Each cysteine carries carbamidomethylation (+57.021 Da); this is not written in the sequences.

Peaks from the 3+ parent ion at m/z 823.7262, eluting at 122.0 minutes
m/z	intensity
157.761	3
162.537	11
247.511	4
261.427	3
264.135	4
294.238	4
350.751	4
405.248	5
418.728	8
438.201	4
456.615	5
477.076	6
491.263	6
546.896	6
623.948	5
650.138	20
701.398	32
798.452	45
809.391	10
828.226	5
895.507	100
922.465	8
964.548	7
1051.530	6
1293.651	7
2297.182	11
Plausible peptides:
1. LCDVAHLLENQNS[+79.9663]PPPICLAK (prob. 90%)
Modifications: phosphorylation on S13 | Chemical formula: C103H170N29O35PS2 | Theoretical neutral mass: 2468.1593 Da | Bonds covered: 8 of 20 | Protein match: Protein phosphatase 1H-like (LOC113050287, A0A6P6KAG9) | Protein positions: 162-182 | Observed mass: 2468.157 Da | Order not shown by the fragments: L1-L7, N10-Q11, N12-S13, P16-I17, C18-K21
Assigned peaks: internal-PPPI 405.248, y4 491.263, y6 701.398, y7 798.452, b7 809.391, y8 895.507, b8 922.465, b9 1051.530, b11 1293.651

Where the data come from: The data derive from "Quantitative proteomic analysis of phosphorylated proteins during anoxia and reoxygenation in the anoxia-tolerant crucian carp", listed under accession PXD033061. Organism(s): Carassius carassius. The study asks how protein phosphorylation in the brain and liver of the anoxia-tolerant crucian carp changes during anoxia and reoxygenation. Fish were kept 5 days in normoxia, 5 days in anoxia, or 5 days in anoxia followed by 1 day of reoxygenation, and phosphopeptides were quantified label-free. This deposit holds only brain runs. Sample conditions: material: brain; extract: phosphopeptides (TiO2 enrichment). Proteins were proteolysed with trypsin. Acquired on Q Exactive.